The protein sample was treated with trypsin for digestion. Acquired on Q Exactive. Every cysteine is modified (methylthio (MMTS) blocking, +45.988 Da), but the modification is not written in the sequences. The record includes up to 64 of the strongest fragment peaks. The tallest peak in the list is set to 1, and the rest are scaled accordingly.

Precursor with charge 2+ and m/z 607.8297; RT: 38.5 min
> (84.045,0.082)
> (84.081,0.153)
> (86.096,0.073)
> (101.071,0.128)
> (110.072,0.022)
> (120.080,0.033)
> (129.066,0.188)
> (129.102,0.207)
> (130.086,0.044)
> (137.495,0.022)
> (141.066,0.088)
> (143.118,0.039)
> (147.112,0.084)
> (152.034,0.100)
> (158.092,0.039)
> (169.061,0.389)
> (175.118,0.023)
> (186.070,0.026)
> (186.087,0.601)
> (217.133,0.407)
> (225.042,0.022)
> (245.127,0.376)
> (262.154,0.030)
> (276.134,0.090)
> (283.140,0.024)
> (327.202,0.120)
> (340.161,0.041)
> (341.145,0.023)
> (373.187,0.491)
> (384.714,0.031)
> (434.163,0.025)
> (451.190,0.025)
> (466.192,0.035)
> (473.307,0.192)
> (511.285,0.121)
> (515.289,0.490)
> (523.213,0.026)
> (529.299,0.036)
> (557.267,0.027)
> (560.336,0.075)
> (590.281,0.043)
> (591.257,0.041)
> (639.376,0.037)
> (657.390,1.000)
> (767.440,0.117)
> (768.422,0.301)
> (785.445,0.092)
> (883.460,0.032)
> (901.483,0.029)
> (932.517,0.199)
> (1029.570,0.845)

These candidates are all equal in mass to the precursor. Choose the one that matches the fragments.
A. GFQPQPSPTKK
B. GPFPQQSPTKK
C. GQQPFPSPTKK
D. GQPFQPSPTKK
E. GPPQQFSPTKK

Answer: D

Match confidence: almost certain
Interpreted peaks: 657.390: y6, 1029.570: y9, 186.087: b2, 373.187: internal QPF, 515.289: y9++, 217.133: internal PF-CO, 169.061: b2-NH3, 245.127: internal PF, 768.422: y7-NH3, 129.102: y1-H2O, 932.517: y8, 473.307: y4, 84.081: K-NH3 immonium, 101.071: Q immonium, 511.285: internal PSPTK, 327.202: internal PTK, 767.440: y7-H2O, 785.445: y7, 276.134: internal FQ, 147.112: y1, 84.045: Q-NH3 immonium, 560.336: y5, 130.086: y1-NH3, 158.092: a2, 639.376: y6-H2O, 120.080: F immonium, 384.714: y7-NH3++, 557.267: internal PFQPS, 283.140: b3